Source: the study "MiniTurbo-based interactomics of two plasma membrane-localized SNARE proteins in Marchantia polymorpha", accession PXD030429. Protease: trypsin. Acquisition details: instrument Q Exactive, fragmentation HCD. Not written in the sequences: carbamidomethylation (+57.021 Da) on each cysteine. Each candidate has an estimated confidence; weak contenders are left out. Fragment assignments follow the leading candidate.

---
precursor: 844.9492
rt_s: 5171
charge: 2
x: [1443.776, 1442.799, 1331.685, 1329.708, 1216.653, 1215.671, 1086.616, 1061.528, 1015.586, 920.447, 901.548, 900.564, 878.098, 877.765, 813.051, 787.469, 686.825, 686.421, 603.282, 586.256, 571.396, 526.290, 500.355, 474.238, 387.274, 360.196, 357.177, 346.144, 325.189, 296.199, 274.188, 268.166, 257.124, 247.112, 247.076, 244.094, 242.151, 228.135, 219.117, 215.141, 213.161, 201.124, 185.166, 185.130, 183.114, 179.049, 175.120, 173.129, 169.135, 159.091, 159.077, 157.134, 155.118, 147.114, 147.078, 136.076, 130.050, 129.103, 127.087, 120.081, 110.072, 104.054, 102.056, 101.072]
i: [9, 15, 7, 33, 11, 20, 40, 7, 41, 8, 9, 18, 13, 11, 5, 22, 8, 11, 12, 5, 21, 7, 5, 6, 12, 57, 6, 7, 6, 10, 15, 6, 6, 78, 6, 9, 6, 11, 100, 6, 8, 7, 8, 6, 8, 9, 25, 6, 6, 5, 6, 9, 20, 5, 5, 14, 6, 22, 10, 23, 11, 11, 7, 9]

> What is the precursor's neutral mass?
Neutral mass = 2 × (m/z − 1.00728) = 1687.884 Da.

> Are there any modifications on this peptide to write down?
Yes, the peptide carries oxidation on M1.

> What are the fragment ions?
y1 +R at 175.120, y2 +V at 274.188, y3 +L at 387.274, y4 +L at 500.355, y5 +A at 571.396, y6 +D at 686.421, y7 +T at 787.469, y8 +L at 900.564, y9 +D at 1015.586, y10 +A at 1086.616, y11 +E at 1215.671, y12 +N at 1329.708, y13 +L at 1442.799, b2 +M[Oxidation]V at 247.112, b3 +L at 360.196, b4 +N at 474.238, b5 +E at 603.282, b2-CH4SO at 183.114, b3-CH4SO at 296.199, b5-NH3 at 586.256, a2 at 219.117, AL-CO internal at 157.134, AL internal at 185.130, VL-CO internal at 185.166, VL internal at 213.161, LT internal at 215.141, LN internal at 228.135, NE internal at 244.094, LNE internal at 357.177, imm(E) at 102.056, imm(M) at 104.054

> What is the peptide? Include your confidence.
M[Oxidation]VLNEADLTDALLVR (0.99)